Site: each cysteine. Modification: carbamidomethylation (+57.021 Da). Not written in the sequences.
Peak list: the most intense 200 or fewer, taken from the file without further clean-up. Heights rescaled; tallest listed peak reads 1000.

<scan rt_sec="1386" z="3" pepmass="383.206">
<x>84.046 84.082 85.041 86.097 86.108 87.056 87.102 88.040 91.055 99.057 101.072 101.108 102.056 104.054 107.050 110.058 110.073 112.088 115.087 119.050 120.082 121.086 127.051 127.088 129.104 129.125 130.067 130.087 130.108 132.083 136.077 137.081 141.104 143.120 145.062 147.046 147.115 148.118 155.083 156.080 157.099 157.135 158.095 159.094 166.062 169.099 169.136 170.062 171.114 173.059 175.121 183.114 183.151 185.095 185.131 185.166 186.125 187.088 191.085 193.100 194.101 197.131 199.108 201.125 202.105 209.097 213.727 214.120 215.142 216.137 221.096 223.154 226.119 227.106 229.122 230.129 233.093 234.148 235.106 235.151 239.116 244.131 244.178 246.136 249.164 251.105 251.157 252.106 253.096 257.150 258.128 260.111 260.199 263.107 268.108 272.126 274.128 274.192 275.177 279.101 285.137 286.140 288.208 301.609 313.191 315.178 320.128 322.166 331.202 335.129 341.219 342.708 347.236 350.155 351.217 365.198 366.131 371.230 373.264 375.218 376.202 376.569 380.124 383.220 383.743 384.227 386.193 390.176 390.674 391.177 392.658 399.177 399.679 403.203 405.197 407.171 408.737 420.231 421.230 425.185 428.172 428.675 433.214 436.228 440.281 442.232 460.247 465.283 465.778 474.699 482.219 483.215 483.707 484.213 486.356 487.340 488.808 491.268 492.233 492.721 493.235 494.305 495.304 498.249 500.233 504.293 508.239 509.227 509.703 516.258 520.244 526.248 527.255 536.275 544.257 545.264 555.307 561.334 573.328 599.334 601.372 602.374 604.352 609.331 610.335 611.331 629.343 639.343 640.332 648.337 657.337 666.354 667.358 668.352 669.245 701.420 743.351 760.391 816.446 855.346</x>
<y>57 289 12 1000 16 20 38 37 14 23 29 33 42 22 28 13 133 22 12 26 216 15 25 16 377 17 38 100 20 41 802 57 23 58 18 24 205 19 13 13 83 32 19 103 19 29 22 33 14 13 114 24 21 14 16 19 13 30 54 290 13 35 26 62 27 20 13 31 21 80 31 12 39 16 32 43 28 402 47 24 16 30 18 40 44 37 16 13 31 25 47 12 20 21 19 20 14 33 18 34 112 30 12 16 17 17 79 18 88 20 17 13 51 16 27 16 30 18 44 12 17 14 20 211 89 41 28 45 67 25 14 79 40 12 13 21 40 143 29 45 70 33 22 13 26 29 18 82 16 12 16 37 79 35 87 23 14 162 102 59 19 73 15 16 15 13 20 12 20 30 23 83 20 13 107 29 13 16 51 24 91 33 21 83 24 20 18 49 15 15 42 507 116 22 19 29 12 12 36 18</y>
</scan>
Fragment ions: 84.08 K-NH3 immonium; 86.10 L/I immonium; 87.10 L/I immonium isotope; 101.11 K immonium; 110.07 H immonium; 120.08 F immonium; 121.09 F immonium isotope; 129.10 y1-H2O; 130.09 y1-NH3; 147.12 y1; 148.12 y1 isotope; 159.09 W immonium; 202.11 y3-NH3^2; 216.14 y2-H2O; 234.15 y2; 235.15 y2 isotope; 246.14 y4^2; 285.14 b2; 286.14 b2 isotope; 386.19 b3; 403.20 y3-NH3; 420.23 y3; 421.23 y3 isotope; 491.27 y4; 492.23 b9-H2O^2; 526.25 b5-H2O; 527.26 b5-H2O isotope; 544.26 b5; 545.26 b5 isotope; 604.35 y5; 629.34 a6; 639.34 b6-H2O; 657.34 b6
Best match: FHTTGLAWSK
Est. probability: 0.99
Modifications: none
Molecular formula: C54H78N14O14
Monoisotopic mass: 1146.5822 Da
Cleavages seen: 7 of 9
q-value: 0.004
Source protein: Adenylyl cyclase-associated protein 1 (CAP1, Q01518)
Protein's organism: Homo sapiens
Termini: one end was not made by the enzyme
Residues whose order the peaks leave open: F1-H2, T4-G5

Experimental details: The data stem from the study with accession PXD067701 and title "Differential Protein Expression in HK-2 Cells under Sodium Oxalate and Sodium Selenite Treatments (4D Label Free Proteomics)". Organism of origin: Homo sapiens. Conditions of this sample: strain: HK-2; material: cells. Protein cleavage by trypsin. Fragmentation was carried out by HCD, with Q Exactive as the instrument.